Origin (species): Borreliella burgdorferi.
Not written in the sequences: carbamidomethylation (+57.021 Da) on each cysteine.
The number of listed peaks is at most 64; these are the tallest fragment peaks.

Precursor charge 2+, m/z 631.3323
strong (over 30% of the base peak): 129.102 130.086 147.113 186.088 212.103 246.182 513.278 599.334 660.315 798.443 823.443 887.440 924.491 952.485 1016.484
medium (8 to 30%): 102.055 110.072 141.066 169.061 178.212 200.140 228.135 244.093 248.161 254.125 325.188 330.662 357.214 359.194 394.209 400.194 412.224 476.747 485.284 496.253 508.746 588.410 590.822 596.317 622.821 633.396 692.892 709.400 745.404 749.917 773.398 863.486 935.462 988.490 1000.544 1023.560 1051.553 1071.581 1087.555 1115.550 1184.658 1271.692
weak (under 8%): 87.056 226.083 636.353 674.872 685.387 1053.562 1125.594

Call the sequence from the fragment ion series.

The precursor, m/z 631.3323 with charge state 2+, has neutral mass 1260.650 Da.

b ions, from the N-terminus, starting at a proton (1.007):
b? 400.194: +399.187 = an unread stretch
b? 513.278: +113.084 = L/I
b? 660.315: +147.037 = M(+15.99)
b? 773.398: +113.083 = L/I
b? 887.440: +114.042 = N
b? 1016.484: +129.044 = E
b? 1115.550: +99.066 = V
From the last b ion to the whole peptide (MH+ - H2O): 128.10 = K

From these steps alone: <399.187>LM(ox)LNEVK. Leu and Ile weigh the same, so both are written L.

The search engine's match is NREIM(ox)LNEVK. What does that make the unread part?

The gap of 399.187 is NRE, calculated 399.187.
Its calculated mass is 1260.650 Da, and the precursor gives 1260.650.

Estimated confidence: 99%
Annotation:
m/z 147.113: y1
m/z 246.182: y2
m/z 400.194: b3
m/z 513.278: b4
m/z 660.315: b5
m/z 330.662: b5++
m/z 773.398: b6
m/z 887.440: b7
m/z 1016.484: b8
m/z 508.746: b8++
m/z 1115.550: b9
m/z 129.102: y1-H2O
m/z 130.086: y1-NH3
m/z 357.214: y3-H2O
m/z 685.387: y6-CH4SO
m/z 254.125: b2-NH3
m/z 596.317: b5-CH4SO
m/z 709.400: b6-CH4SO
m/z 823.443: b7-CH4SO
m/z 952.485: b8-CH4SO
m/z 1051.553: b9-CH4SO
m/z 87.056: a1
m/z 485.284: a4
m/z 745.404: a6
m/z 988.490: a8
m/z 1087.555: a9
m/z 599.334: precursor-CH4SO++
m/z 622.821: precursor-NH3++
m/z 102.055: imm(E)